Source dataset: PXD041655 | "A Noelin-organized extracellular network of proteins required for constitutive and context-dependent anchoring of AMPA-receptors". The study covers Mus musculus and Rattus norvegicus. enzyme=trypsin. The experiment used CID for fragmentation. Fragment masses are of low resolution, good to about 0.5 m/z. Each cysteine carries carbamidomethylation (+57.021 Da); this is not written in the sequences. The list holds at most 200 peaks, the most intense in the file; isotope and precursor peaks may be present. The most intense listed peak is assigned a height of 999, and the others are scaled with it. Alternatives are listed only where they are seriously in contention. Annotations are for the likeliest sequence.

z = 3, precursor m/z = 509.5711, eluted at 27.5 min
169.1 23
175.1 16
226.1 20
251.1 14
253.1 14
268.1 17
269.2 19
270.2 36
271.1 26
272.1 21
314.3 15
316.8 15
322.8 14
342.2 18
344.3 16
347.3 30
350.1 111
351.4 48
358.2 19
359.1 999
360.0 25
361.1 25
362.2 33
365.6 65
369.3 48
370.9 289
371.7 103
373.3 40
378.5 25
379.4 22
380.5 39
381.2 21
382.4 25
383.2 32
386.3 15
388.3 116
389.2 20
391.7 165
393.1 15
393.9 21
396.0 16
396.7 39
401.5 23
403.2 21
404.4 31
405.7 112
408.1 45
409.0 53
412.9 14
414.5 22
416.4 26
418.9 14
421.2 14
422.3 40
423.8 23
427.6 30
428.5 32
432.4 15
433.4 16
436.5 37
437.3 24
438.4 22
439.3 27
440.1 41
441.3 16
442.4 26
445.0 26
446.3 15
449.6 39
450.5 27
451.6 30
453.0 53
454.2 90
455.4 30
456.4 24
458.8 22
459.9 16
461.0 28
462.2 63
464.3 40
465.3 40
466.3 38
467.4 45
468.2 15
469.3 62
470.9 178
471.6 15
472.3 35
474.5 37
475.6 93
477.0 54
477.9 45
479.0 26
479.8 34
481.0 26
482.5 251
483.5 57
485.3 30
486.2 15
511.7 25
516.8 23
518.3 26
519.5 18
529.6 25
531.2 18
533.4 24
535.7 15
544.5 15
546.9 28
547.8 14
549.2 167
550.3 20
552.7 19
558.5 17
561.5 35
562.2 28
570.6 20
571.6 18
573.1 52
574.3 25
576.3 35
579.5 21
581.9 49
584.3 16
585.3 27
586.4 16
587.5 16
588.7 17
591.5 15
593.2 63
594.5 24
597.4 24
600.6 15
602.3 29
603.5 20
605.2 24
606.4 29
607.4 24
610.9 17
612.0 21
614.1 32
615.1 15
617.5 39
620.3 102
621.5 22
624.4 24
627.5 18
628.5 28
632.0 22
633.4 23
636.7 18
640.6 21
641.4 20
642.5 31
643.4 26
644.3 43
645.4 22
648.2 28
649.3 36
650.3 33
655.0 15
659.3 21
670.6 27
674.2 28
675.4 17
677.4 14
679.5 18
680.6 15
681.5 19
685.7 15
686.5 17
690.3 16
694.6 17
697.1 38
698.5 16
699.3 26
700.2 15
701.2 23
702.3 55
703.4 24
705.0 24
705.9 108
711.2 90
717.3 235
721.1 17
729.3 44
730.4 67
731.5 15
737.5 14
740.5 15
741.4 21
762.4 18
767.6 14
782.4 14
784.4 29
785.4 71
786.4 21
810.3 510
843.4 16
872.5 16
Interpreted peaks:
ion	m/z
y4	462.2
y5	549.2
y6	620.3
y7	717.3
y7++	359.1
b6	711.2
b7	810.3
b7++	405.7
b8++	454.2
y7-H2O++	350.1
y5 isotope	550.3
y6 isotope	621.5
ID: [Formyl]-SLHSEEVPASDTAR
Reliability: possible
Runners-up: S[Formyl]LHSEEVPASDTAR - unlikely; SLHS[Formyl]EEVPASDTAR - unlikely